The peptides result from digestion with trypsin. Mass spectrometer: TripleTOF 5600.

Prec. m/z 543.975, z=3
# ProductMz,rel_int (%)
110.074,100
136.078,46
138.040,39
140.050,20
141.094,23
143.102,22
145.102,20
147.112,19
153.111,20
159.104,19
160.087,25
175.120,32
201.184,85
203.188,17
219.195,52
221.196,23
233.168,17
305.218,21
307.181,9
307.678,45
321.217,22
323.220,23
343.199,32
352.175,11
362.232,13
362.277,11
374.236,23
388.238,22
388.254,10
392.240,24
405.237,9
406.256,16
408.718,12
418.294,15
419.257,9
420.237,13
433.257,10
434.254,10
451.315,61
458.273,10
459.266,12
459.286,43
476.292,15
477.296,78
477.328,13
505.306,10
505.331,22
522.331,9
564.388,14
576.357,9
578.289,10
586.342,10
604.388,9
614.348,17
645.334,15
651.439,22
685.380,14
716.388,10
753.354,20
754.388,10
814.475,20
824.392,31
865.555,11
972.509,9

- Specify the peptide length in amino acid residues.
  The peptide is 9 residues long.

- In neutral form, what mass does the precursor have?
  Result 1628.903 Da; calc: (m/z − 1.00728) × 3.

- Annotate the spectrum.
  451.32: y(1) +K(+304.21), 564.39: y(2) +L, 651.44: y(3) +S, 406.26: b(1) +(+304.21)-T, 477.30: b(2) +A, 614.35: b(3) +H, 307.68: b(3)^2, 685.38: b(4) +A, 343.20: b(4)^2, 408.72: b(5)^2 +M, 459.29: b(2)-18, 110.07: imm H, 136.08: imm Y

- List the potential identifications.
  1. (+304.21)-TAHAMYSLK(+304.21), 99%

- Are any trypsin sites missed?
  No missed sites.

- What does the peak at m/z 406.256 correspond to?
  m/z 406.256: b(1), the first residue (T), charge 1+.

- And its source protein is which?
  Puromycin-sensitive aminopeptidase (Ahy_B03g064170, A0A444ZZ57), residues 321 to 329; it is shared, with other genes numbering 1.

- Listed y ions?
  y1, y2 and y3.